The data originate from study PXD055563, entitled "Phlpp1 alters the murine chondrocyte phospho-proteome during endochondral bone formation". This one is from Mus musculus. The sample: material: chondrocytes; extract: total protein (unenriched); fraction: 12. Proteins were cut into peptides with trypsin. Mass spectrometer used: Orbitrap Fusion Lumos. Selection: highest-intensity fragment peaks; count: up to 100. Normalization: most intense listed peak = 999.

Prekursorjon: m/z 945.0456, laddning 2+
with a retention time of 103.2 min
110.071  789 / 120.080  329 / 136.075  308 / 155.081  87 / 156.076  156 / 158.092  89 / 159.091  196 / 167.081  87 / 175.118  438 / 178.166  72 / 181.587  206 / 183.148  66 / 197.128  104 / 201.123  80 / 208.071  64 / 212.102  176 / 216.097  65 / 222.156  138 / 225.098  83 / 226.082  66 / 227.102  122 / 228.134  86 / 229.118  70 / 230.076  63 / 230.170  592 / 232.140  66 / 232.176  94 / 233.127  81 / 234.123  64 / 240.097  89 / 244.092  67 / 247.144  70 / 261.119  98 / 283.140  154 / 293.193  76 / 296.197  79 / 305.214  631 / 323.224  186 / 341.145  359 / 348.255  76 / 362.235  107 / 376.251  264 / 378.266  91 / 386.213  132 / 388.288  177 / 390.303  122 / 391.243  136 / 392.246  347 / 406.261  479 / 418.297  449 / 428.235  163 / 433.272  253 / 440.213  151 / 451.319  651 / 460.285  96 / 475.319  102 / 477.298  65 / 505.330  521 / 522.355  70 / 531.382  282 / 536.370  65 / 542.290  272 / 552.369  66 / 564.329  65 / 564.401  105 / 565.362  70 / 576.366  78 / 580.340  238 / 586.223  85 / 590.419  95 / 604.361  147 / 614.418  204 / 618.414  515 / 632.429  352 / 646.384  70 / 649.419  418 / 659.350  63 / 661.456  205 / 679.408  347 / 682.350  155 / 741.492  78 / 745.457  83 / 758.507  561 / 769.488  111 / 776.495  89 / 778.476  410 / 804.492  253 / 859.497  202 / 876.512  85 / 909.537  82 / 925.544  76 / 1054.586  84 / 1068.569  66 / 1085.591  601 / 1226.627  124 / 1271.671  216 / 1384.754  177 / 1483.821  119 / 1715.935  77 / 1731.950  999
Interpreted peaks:
- y1 +R, 175.118
- y4 +SVV, 460.285
- y6 +SV, 646.384
- y7 +V, 745.457
- y8 +N, 859.497
- y10 +PE, 1085.591
- y11 +W, 1271.671
- y12 +L, 1384.754
- y13 +V, 1483.821
- b1 +[TMTpro]-T, 406.261
- b2 +V, 505.330
- b3 +L, 618.414
- b4 +W, 804.492
- y1-NH3, 158.092
- y10-NH3, 1068.569
- a1, 378.266
- a3, 590.419
- a4, 776.495
- int(PEN), 341.145
- int(PENV), 440.213
- immonium W, 159.091
- tag ion, 305.214
Potential peptides:
* [TMTpro]-TVLWPENVSVSVVR	very high, 99%
Modified residues: a TMTpro tag on the N-terminus | Molecular formula: C80[13C]7H142N20[15N]2O24 | Mass error: +1.2 ppm | Bond coverage: 9 of 13 | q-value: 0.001 | Observed mass: 1888.077 Da | Order not shown by the fragments: P5-E6, S9-V10, S11-V13